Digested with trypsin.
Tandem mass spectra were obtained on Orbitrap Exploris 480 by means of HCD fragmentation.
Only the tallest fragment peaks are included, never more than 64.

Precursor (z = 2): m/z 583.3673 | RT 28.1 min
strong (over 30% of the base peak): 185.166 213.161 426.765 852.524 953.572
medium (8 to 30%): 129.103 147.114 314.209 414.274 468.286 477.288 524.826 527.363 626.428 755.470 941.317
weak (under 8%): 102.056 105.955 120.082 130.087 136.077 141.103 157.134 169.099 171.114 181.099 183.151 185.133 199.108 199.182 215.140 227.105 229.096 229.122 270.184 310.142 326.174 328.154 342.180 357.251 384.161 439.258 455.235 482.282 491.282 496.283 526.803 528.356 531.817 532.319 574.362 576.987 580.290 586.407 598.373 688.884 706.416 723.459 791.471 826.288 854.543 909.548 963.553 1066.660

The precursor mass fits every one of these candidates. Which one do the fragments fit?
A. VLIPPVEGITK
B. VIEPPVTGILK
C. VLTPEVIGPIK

VLTPEVIGPIK, choice C.

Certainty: almost certain
Peak annotations:
imm E 102.056
y1-H2O 129.103
y1-NH3 130.087
y1 147.114
internal IG 171.114
internal TP-H2O 181.099
a2 185.166
internal TP 199.108
b2 213.161
internal LT 215.140
internal PE 227.105
internal EV 229.122
internal VIG 270.184
internal TPE-H2O 310.142
b3 314.209
internal PEV 326.174
internal TPE 328.154
y3 357.251
y4 414.274
y8²⁺ 426.765
internal PEVI 439.258
y9-H2O²⁺ 468.286
y9²⁺ 477.288
internal PEVIG 496.283
y10-H2O²⁺ 524.826
y5 527.363
parent-H2O²⁺ 574.362
y6 626.428
y7 755.470
b8-H2O 791.471
y8 852.524
y9 953.572
y10 1066.660